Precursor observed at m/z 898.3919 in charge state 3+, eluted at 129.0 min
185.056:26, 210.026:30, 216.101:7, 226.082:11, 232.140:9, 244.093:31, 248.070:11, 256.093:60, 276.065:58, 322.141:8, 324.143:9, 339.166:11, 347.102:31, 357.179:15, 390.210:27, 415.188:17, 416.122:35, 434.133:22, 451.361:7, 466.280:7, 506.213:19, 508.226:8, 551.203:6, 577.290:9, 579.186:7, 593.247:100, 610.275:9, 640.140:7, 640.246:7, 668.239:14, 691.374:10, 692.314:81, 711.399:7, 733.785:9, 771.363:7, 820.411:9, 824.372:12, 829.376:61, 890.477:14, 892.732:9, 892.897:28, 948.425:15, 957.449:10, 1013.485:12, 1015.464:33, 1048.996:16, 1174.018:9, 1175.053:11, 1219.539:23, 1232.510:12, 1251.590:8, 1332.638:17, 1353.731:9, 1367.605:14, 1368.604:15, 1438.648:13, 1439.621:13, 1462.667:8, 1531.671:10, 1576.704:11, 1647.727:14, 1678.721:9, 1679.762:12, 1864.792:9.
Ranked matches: {"DC[Carbamidomethyl]ASYALQHADELGFWHVSGNC[Carbamidomethyl]R": "99%"}
Molecular formula: C115H165N35O37S2 | Precursor mass error: -0.3 ppm | Share of listed intensity explained: 63% | Cleavages seen: 17 of 22 | Protein: Uncharacterized protein (LtaPh_1513400, A0A640KIL4) | Organism: Leishmania tarentolae | Order not shown by the fragments: D1-C2, L7-Q8, G20-R23
Identified fragments:
185.056:26 [?], 210.026:30 [?], 216.101:7 [?], 226.082:11 [?], 232.140:9 [?], 244.093:31 [?], 248.070:11 [a2], 256.093:60 [?], 276.065:58 [b2], 322.141:8 [internal ASY], 324.143:9 [internal WH], 339.166:11 [?], 347.102:31 [b3], 357.179:15 [?], 390.210:27 [?], 415.188:17 [y7²⁺], 416.122:35 [b4-H2O], 434.133:22 [b4], 451.361:7 [?], 466.280:7 [?], 506.213:19 [y4], 508.226:8 [y8²⁺], 551.203:6 [?], 577.290:9 [?], 579.186:7 [b5-H2O], 593.247:100 [y5], 610.275:9 [y10²⁺], 640.140:7 [?], 640.246:7 [?], 668.239:14 [b6], 691.374:10 [?], 692.314:81 [y6], 711.399:7 [?], 733.785:9 [?], 771.363:7 [?], 820.411:9 [?], 824.372:12 [y14²⁺], 829.376:61 [y7], 890.477:14 [?], 892.732:9 [parent-NH3³⁺], 892.897:28 [y15²⁺], 948.425:15 [y16-NH3²⁺], 957.449:10 [?], 1013.485:12 [y17²⁺], 1015.464:33 [y8], 1048.996:16 [y18²⁺], 1174.018:9 [y20²⁺], 1175.053:11 [?], 1219.539:23 [y10], 1232.510:12 [b11], 1251.590:8 [?], 1332.638:17 [y11], 1353.731:9 [?], 1367.605:14 [?], 1368.604:15 [?], 1438.648:13 [?], 1439.621:13 [?], 1462.667:8 [?], 1531.671:10 [b14], 1576.704:11 [y13], 1647.727:14 [y14], 1678.721:9 [b15], 1679.762:12 [?], 1864.792:9 [b16].

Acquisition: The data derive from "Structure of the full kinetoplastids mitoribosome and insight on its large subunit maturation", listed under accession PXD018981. Organisms in this study: Leishmania tarentolae and Trypanosoma cruzi cruzi. Proteolysis was carried out with trypsin. Which instrument and fragmentation? Q Exactive and HCD.